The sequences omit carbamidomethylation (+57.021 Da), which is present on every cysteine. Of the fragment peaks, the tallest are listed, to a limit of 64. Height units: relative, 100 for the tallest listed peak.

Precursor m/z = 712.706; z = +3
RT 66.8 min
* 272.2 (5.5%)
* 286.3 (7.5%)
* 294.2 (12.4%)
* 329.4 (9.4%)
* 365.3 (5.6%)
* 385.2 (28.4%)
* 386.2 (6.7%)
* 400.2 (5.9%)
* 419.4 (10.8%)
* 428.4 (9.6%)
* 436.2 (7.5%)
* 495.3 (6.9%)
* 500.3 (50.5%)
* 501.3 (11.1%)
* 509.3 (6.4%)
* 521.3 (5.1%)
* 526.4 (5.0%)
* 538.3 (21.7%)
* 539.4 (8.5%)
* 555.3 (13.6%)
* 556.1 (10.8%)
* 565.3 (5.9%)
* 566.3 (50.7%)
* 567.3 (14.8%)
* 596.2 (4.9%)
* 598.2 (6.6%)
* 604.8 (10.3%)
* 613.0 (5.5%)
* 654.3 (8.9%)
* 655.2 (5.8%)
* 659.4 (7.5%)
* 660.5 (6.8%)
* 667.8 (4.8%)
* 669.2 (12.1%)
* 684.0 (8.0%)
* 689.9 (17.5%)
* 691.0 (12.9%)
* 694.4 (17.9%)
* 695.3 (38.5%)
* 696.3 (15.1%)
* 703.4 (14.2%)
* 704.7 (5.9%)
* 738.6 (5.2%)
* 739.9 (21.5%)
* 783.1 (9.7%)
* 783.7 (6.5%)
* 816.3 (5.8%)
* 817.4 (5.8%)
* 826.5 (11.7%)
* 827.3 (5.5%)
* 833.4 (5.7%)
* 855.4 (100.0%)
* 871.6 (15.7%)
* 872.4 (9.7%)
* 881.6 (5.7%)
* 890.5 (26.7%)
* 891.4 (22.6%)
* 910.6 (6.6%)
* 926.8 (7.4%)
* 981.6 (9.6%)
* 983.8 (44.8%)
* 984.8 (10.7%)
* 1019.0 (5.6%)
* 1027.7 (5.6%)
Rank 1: VADAAGSSVAVVKPQSAFFER (very high, 99%)
Chemical formula: C95H150N26O30 | Theoretical neutral mass: 2135.1011 Da | Intensity explained: 35% | Cleavages seen: 13 of 20 | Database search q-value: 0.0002 | Protein match: Orotidine 5'-phosphate decarboxylase (pyrF, P24220) | Measured neutral mass: 2135.096 Da | Residues whose order the peaks leave open: D3-A4, K13-S16, F18-R21
Labelled peaks: b5 (428.4) | y4 (598.2) | y10(2+) (604.8) | y11(2+) (654.3) | b8 (659.4) | y5 (669.2) | y12(2+) (689.9) | y13(2+) (739.9) | y14(2+) (783.1) | y15(2+) (826.5) | y16(2+) (855.4) | y17(2+) (890.5) | y8 or b20(2+) (981.6) | y19(2+) (983.8) | y20(2+) (1019.0) | b12 (1027.7)

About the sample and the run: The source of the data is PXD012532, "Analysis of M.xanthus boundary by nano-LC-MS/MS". Organism: Myxococcus xanthus DK 1622. Sample conditions: strain: DK1622; material: colony cells from interaction zone; medium: CTT agar (1.5%); pairing: wild type with wild type (non-boundary); genotype: wild type. Proteolysis: trypsin. Instrument: LTQ Orbitrap Velos (fragmentation by CID). MS2 resolution: low (0.5 m/z tolerance).